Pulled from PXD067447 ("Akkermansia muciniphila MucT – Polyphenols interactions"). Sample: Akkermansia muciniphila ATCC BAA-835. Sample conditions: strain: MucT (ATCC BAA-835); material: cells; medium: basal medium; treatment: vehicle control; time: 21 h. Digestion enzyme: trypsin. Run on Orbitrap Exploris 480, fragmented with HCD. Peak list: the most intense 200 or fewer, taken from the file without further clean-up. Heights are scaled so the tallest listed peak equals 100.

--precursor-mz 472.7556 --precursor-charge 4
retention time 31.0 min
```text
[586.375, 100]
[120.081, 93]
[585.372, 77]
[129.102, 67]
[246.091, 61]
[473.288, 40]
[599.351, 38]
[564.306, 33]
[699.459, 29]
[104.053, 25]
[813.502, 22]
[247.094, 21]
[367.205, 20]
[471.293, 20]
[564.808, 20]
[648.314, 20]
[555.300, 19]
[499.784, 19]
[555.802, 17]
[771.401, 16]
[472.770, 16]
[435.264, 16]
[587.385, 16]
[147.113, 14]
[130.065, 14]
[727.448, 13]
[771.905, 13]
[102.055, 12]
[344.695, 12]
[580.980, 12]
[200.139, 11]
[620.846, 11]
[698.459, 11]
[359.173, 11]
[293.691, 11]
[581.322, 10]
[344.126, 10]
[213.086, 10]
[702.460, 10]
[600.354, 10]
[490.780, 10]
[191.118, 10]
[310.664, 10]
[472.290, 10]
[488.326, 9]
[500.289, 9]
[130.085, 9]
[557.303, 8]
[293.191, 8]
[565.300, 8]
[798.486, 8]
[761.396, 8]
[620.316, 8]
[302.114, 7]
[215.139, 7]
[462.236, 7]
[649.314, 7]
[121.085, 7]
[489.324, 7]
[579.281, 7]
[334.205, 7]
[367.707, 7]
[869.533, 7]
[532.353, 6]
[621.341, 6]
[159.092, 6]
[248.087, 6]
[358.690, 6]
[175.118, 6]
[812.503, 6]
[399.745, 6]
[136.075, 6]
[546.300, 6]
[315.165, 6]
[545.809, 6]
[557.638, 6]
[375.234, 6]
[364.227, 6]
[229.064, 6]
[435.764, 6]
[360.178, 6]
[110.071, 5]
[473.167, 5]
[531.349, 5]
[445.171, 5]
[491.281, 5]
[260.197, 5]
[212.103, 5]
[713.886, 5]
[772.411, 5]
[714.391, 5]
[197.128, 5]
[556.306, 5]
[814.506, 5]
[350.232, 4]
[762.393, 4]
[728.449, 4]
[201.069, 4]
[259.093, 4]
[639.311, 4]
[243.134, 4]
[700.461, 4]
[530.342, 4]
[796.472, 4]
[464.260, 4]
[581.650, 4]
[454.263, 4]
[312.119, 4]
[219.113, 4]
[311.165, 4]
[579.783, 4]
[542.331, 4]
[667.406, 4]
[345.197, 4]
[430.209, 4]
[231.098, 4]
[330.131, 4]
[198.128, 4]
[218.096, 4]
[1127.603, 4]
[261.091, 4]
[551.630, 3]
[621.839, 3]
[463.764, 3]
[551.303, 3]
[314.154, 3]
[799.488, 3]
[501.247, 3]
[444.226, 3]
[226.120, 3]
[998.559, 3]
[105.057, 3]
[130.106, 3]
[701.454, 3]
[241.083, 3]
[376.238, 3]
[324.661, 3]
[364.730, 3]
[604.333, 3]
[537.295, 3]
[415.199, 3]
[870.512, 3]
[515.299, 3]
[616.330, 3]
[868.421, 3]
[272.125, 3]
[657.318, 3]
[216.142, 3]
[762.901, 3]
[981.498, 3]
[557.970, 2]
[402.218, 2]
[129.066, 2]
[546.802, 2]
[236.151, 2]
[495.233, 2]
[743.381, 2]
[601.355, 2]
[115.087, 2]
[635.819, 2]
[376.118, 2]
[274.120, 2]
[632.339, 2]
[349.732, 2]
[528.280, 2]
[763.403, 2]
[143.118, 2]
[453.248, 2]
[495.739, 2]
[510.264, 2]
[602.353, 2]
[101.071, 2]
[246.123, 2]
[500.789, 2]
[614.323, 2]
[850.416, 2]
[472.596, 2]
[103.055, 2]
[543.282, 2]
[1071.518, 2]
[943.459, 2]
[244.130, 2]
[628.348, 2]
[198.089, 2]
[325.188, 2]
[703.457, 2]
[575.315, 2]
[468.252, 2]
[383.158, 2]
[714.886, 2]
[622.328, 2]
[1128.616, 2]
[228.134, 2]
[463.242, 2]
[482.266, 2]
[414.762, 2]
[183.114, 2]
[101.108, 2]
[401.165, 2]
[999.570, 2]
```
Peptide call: FAKDWLEEAAKGAPNLK
ID confidence: 99%
Calculated monoisotopic mass: 1886.9890 Da | Error: +2.2 ppm | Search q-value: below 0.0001 | From protein: Ketol-acid reductoisomerase (NADP(+)) (ilvC, B2URB8) | Order not fixed by the main ion series: P14-N15
Peak assignments:
101.11: Imm-K
102.06: Imm-E
120.08: Imm-F
121.09: Imm-F M+1
129.10: y(1)-H2O
130.09: y(1)-NH3
130.11: y(1)-H2O M+1
147.11: y(1)
159.09: Imm-W
191.12: a(2)
219.11: b(2)
226.12: GAP internal
236.15: y(4)^2
260.20: y(2)
272.13: EAA internal
312.12: EEA-H2O internal
315.17: AKD internal
324.66: b(5)^2
325.19: PNL internal
330.13: EEA internal
364.23: y(7)^2
364.73: y(7)^2 M+1
399.75: y(8)^2
401.17: EEAA internal
415.20: DWL internal
430.21: KDW internal
435.26: y(9)^2
435.76: y(9)^2 M+1
444.23: b(4)-H2O
454.26: y(4)-NH3
462.24: b(4)
463.24: b(4) M+1
468.25: parent-H2O^4
490.78: y(10)-H2O^2
491.28: y(10)-H2O^2 M+1
499.78: y(10)^2
500.29: y(10)^2 M+1
500.79: y(10)^2 M+2
501.25: b(8)-H2O^2
542.33: y(5)
555.30: y(11)-H2O^2
555.80: y(11)-H2O^2 M+1
556.31: y(11)-H2O^2 M+2
557.30: y(15)^3
557.64: y(15)^3 M+1
557.97: y(15)^3 M+2
564.31: y(11)^2
564.81: y(11)^2 M+1
580.98: y(16)^3
599.35: y(6)
600.35: y(6) M+1
601.36: y(6) M+2
620.32: a(5)
620.85: y(12)^2
648.31: b(5)
649.31: b(5) M+1
713.89: y(13)^2
714.39: y(13)^2 M+1
714.89: y(13)^2 M+2
727.45: y(7)
728.45: y(7) M+1
743.38: b(6)-H2O
761.40: b(6)
762.39: b(6) M+1
763.40: b(6) M+2
771.40: y(14)^2
771.91: y(14)^2 M+1
772.41: y(14)^2 M+2
798.49: y(8)
799.49: y(8) M+1
998.56: y(10)
999.57: y(10) M+1
1127.60: y(11)
1128.62: y(11) M+1
Another precursor seems to contribute: MNLPISIR, charge 2, m/z 472.27; its peaks: y(1) 175.12, b(2) 246.09, b(3) 359.17, y(3) 375.23, y(5) 585.37, y(6) 698.46, y(7) 812.50